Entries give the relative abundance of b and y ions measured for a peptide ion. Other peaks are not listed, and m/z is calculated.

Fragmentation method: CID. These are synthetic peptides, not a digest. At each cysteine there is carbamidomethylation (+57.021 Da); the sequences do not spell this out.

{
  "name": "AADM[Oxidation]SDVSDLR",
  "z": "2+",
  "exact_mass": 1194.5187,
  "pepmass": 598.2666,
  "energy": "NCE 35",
  "mz": [175.119, 258.108, 288.203, 396.198, 403.230, 405.144, 469.716, 490.262, 492.176, 527.229, 562.748, 589.330, 607.203, 704.357, 706.271, 791.389, 793.303, 908.330, 938.425, 1021.414, 1053.452, 1124.489],
  "h": [37, 66, 512, 1, 151, 153, 95, 629, 83, 1000, 164, 890, 60, 294, 346, 563, 74, 322, 138, 69, 118, 1],
  "annotation": ["y1", "b3", "y2", "y7^2", "y3", "b4", "y8^2", "y4", "b5", "y9^2", "y10^2", "y5", "b6", "y6", "b7", "y7", "b8", "b9", "y8", "b10", "y9", "y10"]
}

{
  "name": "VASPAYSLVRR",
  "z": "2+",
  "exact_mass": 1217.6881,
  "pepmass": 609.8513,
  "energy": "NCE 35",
  "mz": [171.113, 175.119, 258.145, 315.706, 331.220, 355.198, 397.238, 426.235, 430.288, 432.756, 481.283, 522.795, 524.799, 543.373, 560.317, 589.298, 630.405, 676.330, 789.414, 793.468, 864.505, 888.483, 961.558, 1044.584, 1048.590, 1119.627],
  "h": [2, 80, 50, 21, 26, 24, 60, 61, 38, 16, 1000, 29, 786, 85, 223, 61, 119, 4, 24, 77, 41, 17, 96, 501, 34, 9],
  "annotation": ["b2", "y1", "b3", "y5^2", "y2", "b4", "y6^2", "b5", "y3", "y7^2", "y8^2", "b10^2", "y9^2", "y4", "y10^2", "b6", "y5", "b7", "b8", "y6", "y7", "b9", "y8", "b10", "y9", "y10"]
}

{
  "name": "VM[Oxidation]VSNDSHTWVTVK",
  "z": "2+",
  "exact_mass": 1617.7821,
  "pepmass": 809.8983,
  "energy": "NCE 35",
  "mz": [246.181, 247.111, 346.180, 347.229, 433.212, 435.745, 446.297, 479.261, 494.214, 547.254, 587.253, 593.796, 632.377, 636.788, 637.312, 662.281, 686.846, 687.311, 733.424, 736.846, 749.313, 760.364, 870.483, 886.372, 957.515, 987.420, 1072.542, 1173.499, 1186.585, 1272.568, 1273.617, 1372.686, 1373.615, 1472.684, 1519.721],
  "h": [39, 92, 111, 380, 62, 15, 271, 37, 42, 54, 95, 58, 349, 42, 228, 425, 979, 979, 427, 135, 41, 531, 221, 176, 457, 197, 255, 178, 337, 450, 1000, 497, 386, 191, 3],
  "annotation": ["y2", "b2", "b3", "y3", "b4", "y7^2", "y4", "y8^2", "b9^2", "b5", "b10^2", "y10^2", "y5", "b11^2", "y11^2", "b6", "y12^2", "b12^2", "y6", "b13^2", "b7", "y13^2", "y7", "b8", "y8", "b9", "y9", "b10", "y10", "b11", "y11", "y12", "b12", "b13", "y13"]
}

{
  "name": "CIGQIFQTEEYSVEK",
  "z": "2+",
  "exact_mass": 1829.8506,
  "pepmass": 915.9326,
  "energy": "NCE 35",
  "mz": [274.122, 276.155, 331.143, 375.224, 442.206, 459.202, 462.256, 572.286, 625.319, 630.293, 719.354, 750.864, 754.362, 779.375, 835.917, 847.413, 883.404, 948.461, 984.452, 1077.503, 1112.511, 1206.546, 1259.579, 1369.609, 1372.663, 1456.641, 1500.722, 1555.710, 1557.743, 1684.752],
  "h": [62, 26, 48, 35, 72, 193, 62, 175, 172, 5, 101, 10, 100, 99, 89, 174, 250, 103, 402, 28, 296, 63, 1000, 49, 367, 47, 22, 15, 264, 23],
  "annotation": ["b2", "y2", "b3", "y3", "y7^2", "b4", "y4", "b5", "y5", "y10^2", "b6", "y12^2", "y6", "y13^2", "y14^2", "b7", "y7", "b8", "y8", "b9", "y9", "b10", "y10", "b11", "y11", "b12", "y12", "b13", "y13", "b14"]
}

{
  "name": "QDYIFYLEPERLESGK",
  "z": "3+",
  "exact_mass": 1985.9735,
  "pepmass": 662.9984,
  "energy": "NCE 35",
  "mz": [204.134, 244.093, 267.150, 291.166, 345.201, 407.156, 420.209, 458.248, 520.240, 522.770, 533.293, 579.312, 667.309, 689.394, 734.378, 784.393, 790.920, 818.437, 830.372, 848.914, 872.451, 892.430, 915.489, 920.941, 929.965, 943.456, 1044.532, 1072.499, 1157.616, 1169.551],
  "h": [4, 16, 1, 50, 18, 38, 3, 158, 18, 218, 9, 285, 2, 10, 1000, 4, 192, 3, 5, 7, 289, 3, 89, 20, 56, 2, 17, 4, 1, 1],
  "annotation": ["y2", "b2", "y5^2", "y3", "y6^2", "b3", "y4", "y8^2", "b4", "y9^2", "y5", "y10^2", "b5", "y6", "y12^2", "b12^2", "y13^2", "y7", "b6", "b13^2", "y14^2", "b14^2", "y8", "b15^2", "y15^2", "b7", "y9", "b8", "y10", "b9"]
}

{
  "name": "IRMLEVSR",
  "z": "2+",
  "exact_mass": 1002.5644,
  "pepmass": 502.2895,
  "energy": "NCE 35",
  "mz": [175.119, 262.151, 270.192, 302.177, 322.183, 361.219, 371.718, 401.233, 415.234, 445.747, 490.262, 514.317, 603.346, 643.360, 734.387, 742.428, 829.460, 890.488],
  "h": [188, 64, 182, 1, 2, 684, 20, 59, 16, 157, 182, 107, 238, 832, 1000, 367, 322, 3],
  "annotation": ["y1", "y2", "b2", "y5^2", "b5^2", "y3", "b6^2", "b3", "b7^2", "y7^2", "y4", "b4", "y5", "b5", "y6", "b6", "b7", "y7"]
}